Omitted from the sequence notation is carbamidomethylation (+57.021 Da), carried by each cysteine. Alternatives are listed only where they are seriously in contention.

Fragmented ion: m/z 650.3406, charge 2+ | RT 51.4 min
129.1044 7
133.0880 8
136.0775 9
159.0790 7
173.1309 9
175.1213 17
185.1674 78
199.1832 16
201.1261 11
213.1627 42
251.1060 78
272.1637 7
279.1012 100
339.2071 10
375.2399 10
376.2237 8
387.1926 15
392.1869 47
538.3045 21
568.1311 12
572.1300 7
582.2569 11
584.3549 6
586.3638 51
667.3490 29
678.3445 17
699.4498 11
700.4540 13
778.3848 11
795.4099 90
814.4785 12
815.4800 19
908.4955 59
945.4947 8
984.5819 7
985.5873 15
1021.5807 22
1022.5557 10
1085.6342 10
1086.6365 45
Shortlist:
* DYLIQEYSLR (99%)
Elemental formula: C59H90N14O19; Theoretical neutral mass: 1298.6507 Da; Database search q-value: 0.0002; From protein: histidine kinase (CKN69_08245, A0A2R7ZZ88); Protein positions: 184-193; Species: Carnobacterium divergens; Precursor neutral mass: 1298.667 Da; Order not shown by the fragments: D1-Y2, S8-L9
Assignments: 136.08 imm(Y), 173.13 int(SL-CO), 175.12 y(1), 201.13 int(SL), 251.11 a(2), 279.10 b(2), 375.24 y(3), 392.19 b(3), 538.30 y(4), 667.35 y(5), 778.38 y(6)-NH3, 795.41 y(6), 908.50 y(7), 1021.58 y(8)
Apparently also in the isolation window: IVTGLDIPIQTK (2+), giving 213.16 b(2), 376.22 y(3), 586.36 y(5), 699.45 y(6), 814.48 y(7), 984.58 y(9), 1085.63 y(10)

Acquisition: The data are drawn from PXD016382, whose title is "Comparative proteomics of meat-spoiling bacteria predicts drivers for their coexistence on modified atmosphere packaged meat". Conditions of this sample: material: bacterial cells; medium: meat simulation medium; time: exponential growth phase. The protein sample was treated with trypsin for digestion. The instrument was Q Exactive HF-X, and the fragmentation method was HCD.